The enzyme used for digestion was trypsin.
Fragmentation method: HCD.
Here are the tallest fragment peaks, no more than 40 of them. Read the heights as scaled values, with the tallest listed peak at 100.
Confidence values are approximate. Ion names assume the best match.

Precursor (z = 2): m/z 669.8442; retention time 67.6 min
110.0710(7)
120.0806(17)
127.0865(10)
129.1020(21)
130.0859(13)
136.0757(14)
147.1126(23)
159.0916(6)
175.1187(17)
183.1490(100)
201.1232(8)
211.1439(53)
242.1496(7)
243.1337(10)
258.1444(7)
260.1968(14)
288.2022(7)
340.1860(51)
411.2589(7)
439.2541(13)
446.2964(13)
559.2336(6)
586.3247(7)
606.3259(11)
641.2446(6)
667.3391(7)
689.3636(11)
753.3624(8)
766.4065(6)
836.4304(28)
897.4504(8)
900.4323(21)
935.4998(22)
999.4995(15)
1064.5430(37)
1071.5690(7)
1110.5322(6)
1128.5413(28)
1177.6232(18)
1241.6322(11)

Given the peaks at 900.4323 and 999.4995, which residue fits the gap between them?
gap=99.0672; residue=valine (V); residue mass=99.0684

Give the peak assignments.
[(147.11, "y1"), (260.20, "y2"), (446.30, "y4"), (606.33, "y5"), (753.36, "y6"), (900.43, "y7"), (999.50, "y8"), (1128.54, "y9"), (1241.63, "y10"), (211.14, "b2"), (340.19, "b3"), (439.25, "b4"), (586.32, "b5"), (129.10, "y1-18"), (130.09, "y1-17"), (689.36, "y6-64"), (836.43, "y7-64"), (935.50, "y8-64"), (1064.54, "y9-64"), (1110.53, "y9-18"), (1177.62, "y10-64"), (183.15, "a2"), (411.26, "a4"), (243.13, "LE internal"), (120.08, "imm(F)")]

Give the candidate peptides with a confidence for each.
PLEVFM[+15.9949]C[+57.0215]SVLK (secure, 99%)